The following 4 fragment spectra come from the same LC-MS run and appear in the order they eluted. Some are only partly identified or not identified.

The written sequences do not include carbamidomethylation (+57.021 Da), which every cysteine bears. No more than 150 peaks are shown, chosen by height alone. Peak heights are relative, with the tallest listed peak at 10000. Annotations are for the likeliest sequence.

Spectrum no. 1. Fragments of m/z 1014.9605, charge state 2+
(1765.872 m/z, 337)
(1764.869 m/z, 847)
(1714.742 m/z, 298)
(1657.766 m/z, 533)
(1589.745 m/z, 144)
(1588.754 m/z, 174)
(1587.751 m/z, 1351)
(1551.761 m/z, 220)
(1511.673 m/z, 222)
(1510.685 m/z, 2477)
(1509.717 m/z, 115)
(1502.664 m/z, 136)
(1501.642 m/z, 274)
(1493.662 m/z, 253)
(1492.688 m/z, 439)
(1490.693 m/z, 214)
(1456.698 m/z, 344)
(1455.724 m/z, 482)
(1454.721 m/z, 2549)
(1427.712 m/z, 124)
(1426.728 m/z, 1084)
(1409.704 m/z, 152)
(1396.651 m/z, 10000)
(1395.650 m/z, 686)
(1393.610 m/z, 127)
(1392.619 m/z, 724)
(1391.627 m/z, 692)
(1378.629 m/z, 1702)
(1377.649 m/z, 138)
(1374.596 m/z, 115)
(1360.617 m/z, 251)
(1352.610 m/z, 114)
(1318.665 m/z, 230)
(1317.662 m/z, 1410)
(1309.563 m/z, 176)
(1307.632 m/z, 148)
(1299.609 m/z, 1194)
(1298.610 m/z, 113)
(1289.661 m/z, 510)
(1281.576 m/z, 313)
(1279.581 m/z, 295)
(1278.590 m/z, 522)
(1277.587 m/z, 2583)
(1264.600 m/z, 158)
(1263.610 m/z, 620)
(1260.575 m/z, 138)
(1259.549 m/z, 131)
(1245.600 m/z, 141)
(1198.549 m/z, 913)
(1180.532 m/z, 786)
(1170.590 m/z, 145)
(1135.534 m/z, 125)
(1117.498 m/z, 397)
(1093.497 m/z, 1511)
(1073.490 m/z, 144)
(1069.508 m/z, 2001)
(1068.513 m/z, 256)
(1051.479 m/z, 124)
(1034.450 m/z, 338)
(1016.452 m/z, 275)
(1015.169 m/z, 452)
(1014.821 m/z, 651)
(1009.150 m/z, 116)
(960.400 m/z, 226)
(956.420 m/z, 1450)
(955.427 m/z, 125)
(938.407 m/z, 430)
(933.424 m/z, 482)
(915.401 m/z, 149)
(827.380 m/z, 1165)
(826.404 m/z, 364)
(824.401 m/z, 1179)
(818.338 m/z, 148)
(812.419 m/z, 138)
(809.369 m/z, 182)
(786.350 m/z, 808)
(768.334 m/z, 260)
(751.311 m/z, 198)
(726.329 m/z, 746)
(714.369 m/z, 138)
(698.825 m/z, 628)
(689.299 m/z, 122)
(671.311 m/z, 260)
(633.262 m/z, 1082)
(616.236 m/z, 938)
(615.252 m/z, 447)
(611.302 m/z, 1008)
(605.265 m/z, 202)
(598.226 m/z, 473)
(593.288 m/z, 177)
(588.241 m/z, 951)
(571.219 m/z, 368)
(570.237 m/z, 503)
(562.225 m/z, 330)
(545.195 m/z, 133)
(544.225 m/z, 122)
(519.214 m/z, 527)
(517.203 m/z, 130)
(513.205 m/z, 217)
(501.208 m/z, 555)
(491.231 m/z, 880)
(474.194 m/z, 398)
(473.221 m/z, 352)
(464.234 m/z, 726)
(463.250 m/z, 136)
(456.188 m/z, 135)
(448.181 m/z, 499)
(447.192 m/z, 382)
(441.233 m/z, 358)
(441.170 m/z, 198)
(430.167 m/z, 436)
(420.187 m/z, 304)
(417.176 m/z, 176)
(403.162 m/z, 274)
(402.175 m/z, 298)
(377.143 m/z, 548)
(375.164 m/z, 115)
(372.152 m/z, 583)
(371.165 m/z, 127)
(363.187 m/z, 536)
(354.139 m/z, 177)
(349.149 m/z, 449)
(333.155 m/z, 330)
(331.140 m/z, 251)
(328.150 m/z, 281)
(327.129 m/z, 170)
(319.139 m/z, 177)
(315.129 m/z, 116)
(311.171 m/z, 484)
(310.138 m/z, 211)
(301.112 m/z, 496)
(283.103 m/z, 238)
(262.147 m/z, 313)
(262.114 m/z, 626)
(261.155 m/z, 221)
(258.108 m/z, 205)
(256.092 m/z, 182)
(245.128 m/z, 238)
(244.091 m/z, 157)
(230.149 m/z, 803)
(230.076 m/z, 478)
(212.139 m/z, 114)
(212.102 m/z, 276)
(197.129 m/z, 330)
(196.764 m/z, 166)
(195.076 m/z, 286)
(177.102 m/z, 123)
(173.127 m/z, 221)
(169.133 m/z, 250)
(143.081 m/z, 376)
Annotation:
y3 363.187
y4 464.234
y5 611.302
y6 726.329
y7 827.380
y8 956.420
y9 1069.508
y10 1198.549
y11 1299.609
y12 1396.651
y12++ 698.825
y13 1510.685
y14 1657.766
b2 143.081
b3 258.108
b4 315.129
b5 372.152
b6 519.214
b7 633.262
b10 960.400
b11 1073.490
y5-H2O 593.288
y7-H2O 809.369
y8-H2O 938.407
y9-H2O 1051.479
y10-H2O 1180.532
y11-H2O 1281.576
y12-H2O 1378.629
y13-H2O 1492.688
y13-NH3 1493.662
b5-H2O 354.139
b6-H2O 501.208
b7-H2O 615.252
b7-NH3 616.236
a7 605.265
internal-NP 212.102
internal-TK-H2O 212.139
internal-DGG 230.076
internal-TK 230.149
internal-ADG 244.091
internal-ADGG 301.112
internal-PTE-H2O 310.138
internal-GFN 319.139
internal-PTE 328.150
internal-DGGF 377.143
internal-PTEL 441.233
internal-TELE 473.221
Match: AADGGFNPTELETDFTTKN(deam)
Match probability: 0.98

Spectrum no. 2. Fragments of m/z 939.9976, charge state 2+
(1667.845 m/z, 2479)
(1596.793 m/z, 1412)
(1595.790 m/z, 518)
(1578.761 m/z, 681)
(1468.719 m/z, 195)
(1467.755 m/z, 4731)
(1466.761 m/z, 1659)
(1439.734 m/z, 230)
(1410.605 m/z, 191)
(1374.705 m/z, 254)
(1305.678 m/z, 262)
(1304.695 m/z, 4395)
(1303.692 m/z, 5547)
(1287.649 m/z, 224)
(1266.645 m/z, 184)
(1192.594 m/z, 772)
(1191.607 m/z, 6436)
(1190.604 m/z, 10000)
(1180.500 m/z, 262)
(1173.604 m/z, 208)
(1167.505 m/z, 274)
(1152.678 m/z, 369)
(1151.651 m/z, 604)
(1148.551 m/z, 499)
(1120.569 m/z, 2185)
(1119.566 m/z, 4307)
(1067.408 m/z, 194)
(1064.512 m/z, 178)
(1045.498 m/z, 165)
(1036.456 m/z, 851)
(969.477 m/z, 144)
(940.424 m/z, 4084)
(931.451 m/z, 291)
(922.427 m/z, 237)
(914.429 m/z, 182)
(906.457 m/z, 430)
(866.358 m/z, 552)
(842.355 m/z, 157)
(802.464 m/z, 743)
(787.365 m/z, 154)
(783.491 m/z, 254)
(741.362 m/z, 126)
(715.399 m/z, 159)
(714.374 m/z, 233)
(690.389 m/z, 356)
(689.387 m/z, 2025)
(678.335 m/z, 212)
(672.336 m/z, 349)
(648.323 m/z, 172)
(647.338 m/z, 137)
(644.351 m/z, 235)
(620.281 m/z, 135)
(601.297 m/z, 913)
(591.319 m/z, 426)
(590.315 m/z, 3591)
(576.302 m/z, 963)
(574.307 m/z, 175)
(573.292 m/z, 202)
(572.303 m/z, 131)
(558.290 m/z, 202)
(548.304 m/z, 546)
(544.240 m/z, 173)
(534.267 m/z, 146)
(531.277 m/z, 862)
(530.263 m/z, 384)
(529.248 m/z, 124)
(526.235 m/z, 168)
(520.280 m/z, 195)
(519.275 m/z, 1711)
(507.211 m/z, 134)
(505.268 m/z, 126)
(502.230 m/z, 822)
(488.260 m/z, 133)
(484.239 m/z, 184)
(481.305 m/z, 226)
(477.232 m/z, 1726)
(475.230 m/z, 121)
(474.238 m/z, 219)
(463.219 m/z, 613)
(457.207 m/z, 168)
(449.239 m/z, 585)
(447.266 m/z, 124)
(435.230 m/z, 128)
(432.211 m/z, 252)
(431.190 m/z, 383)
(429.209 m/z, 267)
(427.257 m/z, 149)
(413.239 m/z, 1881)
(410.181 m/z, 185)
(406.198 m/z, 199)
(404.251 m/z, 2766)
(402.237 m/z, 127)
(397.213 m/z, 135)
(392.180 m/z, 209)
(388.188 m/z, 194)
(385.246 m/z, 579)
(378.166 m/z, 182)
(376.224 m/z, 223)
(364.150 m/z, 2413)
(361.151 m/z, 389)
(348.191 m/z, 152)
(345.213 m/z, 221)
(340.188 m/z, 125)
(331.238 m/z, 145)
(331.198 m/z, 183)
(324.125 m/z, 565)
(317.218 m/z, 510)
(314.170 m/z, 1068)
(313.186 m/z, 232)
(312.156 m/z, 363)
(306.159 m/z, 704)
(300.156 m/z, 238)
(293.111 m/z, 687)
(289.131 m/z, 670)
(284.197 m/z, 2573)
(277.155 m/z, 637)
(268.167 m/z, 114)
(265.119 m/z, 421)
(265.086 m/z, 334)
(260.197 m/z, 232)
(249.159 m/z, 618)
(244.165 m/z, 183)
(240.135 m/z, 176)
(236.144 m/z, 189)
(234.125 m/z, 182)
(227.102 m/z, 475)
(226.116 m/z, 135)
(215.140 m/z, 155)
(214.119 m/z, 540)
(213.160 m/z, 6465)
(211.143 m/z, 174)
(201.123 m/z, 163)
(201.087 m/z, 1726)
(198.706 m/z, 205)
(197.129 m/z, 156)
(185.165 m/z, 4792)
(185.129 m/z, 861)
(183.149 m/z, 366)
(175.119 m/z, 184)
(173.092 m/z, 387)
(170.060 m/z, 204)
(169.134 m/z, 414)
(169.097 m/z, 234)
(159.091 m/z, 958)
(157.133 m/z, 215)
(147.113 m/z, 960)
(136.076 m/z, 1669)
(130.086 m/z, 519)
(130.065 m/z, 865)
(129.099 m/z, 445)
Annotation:
y1 147.113
y2 260.197
y3 317.218
y4 404.251
y5 519.275
y6 590.315
y8 802.464
y11 1119.566
y13 1303.692
y14 1466.761
y15 1595.790
b2 213.160
b3 284.197
b4 413.239
b5 576.302
b6 689.387
b11 1190.604
y1-NH3 130.086
y6-H2O 572.303
y6-NH3 573.292
y15-NH3 1578.761
b5-H2O 558.290
a2 185.165
a4 385.246
a5 548.304
internal-LA-CO 157.133
internal-AE-CO 173.092
internal-LA 185.129
internal-AE 201.087
internal-YL-CO 249.159
internal-EY-CO 265.119
internal-YL 277.155
internal-EY 293.111
internal-LAE 314.170
internal-YLA 348.191
internal-AEY 364.150
internal-YLV 376.224
internal-EYL-H2O 388.188
internal-EYL 406.198
internal-N(-nh3)GYL 431.190
internal-LAEY 477.232
imm. Y 136.076
y5 13C 520.280
y6 13C 591.319
b6 13C 690.389
y11 13C 1120.569
b11 13C 1191.607
y13 13C 1304.695
Match: VLAEYLAN(-nh3)GYLVADSGLK
Match probability: 0.70
Other candidates: another sequence or form [0.30]

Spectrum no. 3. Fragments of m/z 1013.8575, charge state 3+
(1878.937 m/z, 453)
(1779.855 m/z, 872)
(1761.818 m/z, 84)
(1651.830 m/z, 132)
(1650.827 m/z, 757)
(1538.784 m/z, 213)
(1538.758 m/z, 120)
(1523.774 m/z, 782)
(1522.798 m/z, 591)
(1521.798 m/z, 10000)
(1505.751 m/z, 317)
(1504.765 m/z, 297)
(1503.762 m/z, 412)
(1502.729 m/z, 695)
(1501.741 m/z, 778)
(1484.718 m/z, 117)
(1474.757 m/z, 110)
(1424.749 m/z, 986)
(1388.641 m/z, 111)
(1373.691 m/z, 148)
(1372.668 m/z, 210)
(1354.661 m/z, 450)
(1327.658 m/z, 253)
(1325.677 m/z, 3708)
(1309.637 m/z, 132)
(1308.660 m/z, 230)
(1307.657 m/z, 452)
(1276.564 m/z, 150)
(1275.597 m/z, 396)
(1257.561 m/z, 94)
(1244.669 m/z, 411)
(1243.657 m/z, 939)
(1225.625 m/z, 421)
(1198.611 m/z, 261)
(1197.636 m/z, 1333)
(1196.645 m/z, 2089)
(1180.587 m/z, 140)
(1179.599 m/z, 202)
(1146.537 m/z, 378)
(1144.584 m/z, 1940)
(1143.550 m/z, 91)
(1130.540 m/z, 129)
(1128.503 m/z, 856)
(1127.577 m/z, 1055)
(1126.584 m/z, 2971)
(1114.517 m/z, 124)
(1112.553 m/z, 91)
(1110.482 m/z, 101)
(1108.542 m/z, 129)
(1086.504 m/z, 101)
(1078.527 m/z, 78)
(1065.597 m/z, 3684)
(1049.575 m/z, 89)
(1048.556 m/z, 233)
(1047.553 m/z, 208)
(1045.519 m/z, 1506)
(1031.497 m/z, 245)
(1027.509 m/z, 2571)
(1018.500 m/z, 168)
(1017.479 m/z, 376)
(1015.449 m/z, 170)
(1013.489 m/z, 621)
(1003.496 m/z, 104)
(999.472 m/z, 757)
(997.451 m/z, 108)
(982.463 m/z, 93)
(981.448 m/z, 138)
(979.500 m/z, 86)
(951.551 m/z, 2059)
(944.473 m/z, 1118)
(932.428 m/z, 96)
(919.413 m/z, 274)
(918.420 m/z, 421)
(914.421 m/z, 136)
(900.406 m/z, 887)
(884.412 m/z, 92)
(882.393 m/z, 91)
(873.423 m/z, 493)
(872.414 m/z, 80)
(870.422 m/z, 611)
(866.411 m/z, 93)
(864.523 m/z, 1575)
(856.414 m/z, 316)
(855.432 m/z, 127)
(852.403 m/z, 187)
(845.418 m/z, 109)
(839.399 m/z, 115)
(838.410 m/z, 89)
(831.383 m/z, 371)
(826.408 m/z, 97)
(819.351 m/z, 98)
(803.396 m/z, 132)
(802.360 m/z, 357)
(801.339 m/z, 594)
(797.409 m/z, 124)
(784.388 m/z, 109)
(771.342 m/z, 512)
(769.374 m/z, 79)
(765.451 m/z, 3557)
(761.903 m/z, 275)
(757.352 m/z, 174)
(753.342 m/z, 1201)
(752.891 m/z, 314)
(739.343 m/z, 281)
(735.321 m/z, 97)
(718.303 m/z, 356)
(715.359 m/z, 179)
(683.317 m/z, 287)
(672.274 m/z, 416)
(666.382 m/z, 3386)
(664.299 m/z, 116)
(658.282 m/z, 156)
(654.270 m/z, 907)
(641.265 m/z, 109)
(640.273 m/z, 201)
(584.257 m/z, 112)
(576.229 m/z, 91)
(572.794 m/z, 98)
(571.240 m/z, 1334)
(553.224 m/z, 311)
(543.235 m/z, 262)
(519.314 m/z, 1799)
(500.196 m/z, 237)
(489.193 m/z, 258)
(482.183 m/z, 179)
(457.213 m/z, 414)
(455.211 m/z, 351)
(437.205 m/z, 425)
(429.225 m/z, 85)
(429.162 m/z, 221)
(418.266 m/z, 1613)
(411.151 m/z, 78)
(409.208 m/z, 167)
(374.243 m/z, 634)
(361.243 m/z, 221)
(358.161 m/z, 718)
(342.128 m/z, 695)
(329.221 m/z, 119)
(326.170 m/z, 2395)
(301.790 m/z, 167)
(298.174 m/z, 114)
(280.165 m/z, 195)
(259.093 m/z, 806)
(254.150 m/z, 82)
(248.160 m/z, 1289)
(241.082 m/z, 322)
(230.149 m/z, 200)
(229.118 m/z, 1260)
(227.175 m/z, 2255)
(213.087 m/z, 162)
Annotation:
y2 248.160
y3 361.243
y4 418.266
y5 519.314
y6 666.382
y7 765.451
y8 864.523
y9 951.551
y10 1065.597
y11 1196.645
y12 1325.677
y13 1424.749
b2 227.175
b3 374.243
b6 715.359
b9 944.473
b10 1045.519
b11 1144.584
b12 1243.657
b14 1501.741
y2-H2O 230.149
y11-NH3 1179.599
y12-H2O 1307.657
b7-H2O 784.388
b8-H2O 855.432
b10-H2O 1027.509
b11-H2O 1126.584
internal-PD 213.087
internal-VE 229.118
internal-EE-H2O 241.082
internal-EE 259.093
internal-PDE 342.128
internal-VEE 358.161
internal-PDES 429.162
internal-PDESA 500.196
b12 13C 1244.669
y12-H2O 13C 1308.660
Match: LIFPDESAATVVEEP(ox)VEMNSVVFTGITK isolated at M+1
Match probability: 0.90

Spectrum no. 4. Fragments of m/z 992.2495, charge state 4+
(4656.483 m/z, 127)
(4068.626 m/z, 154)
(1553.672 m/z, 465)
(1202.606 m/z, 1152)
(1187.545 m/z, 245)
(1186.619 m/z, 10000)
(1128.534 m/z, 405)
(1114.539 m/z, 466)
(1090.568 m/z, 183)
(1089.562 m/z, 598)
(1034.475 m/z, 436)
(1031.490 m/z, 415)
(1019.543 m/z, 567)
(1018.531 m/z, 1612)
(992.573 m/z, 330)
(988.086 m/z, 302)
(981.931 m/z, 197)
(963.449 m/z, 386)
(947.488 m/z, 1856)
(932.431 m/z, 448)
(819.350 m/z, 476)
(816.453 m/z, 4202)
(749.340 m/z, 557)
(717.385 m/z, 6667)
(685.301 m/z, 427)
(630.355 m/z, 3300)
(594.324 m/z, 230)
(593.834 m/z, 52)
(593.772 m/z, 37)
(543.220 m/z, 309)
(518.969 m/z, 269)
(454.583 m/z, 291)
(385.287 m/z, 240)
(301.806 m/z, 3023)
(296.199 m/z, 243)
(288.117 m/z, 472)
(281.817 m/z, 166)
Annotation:
y6 630.355
y7 717.385
y8 816.453
y9 947.488
y10 1018.531
y11 1089.562
y12 1202.606
b3 288.117
b7 749.340
b9 963.449
b10 1034.475
b15 1553.672
y10 13C 1019.543
y11 13C 1090.568
Match: SEAFNSIVDAAFDEGILTVVAAGNENQP(ox)AAMVSPASSIR isolated at M+1
Match probability: 0.90

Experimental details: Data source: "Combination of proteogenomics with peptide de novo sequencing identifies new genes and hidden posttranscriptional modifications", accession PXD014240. Sample: Sordaria macrospora. Sample details: strain: R19027 (wild type); genotype: wild type; genome: PRJNA391581; material: mycelium; time: 7 days; medium: BMM liquid medium; method: trypsin digestion, pH 8. Protein digestion was performed with trypsin.